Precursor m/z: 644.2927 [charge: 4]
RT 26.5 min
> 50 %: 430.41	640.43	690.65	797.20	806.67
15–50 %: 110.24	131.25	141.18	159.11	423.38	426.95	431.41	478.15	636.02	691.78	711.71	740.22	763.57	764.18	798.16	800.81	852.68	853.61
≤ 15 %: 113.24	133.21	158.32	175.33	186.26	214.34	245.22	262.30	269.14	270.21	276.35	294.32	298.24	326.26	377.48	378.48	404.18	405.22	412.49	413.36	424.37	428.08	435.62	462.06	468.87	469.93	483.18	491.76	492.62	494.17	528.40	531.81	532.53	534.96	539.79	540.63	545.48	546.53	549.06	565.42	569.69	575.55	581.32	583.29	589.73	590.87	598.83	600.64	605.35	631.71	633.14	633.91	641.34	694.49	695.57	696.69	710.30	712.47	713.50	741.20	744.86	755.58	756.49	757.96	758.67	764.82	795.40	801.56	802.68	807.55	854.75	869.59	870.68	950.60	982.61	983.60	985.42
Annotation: 110.24 is imm(H); 131.25 is a2; 141.18 is b2-H2O; 159.11 is b2; 175.33 is y1; 262.30 is y2; 269.14 is b3-H2O; 326.26 is b4-H2O; 378.48 is y7++; 413.36 is y4-NH3; 426.95 is y8++; 430.41 is y4; 431.41 is y4 M+1; 545.48 is y5; 549.06 is b10++; 575.55 is y10++; 633.14 is y11++; 690.65 is y12++; 711.71 is y18+++; 740.22 is y13++ or b7; 755.58 is y7; 756.49 is y7 M+1; 763.57 is y20+++; 797.20 is y14++; 800.81 is b22+++; 852.68 is y8; 869.59 is b8; 870.68 is b8 M+1; 982.61 is b9
Peptide call: GTQGVHC(cam)EINVDDC(cam)HPPLDPASR
Match probability: 99%
Modified residues: carbamidomethylation on C7 and carbamidomethylation on C14; Calculated monoisotopic mass: 2573.1387 Da; Error: +1.2 ppm; Explained intensity: 50%; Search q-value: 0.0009; Source protein: Neurogenic locus notch homolog protein 1 (Notch1, Q01705); Organism: Mus musculus; Measured neutral mass: 2573.142 Da; Residues whose order the peaks leave open: G1-T2, G4-V5, H6-E8, C14-H15, P17-L18, P20-A21

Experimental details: The analysed material came from Mus musculus. Sample conditions: genotype: EOGT and FUT1 overexpression. Protease for the digest: trypsin. Instrument and fragmentation method: Orbitrap Fusion, HCD. Fragment tolerance: 0.5 m/z.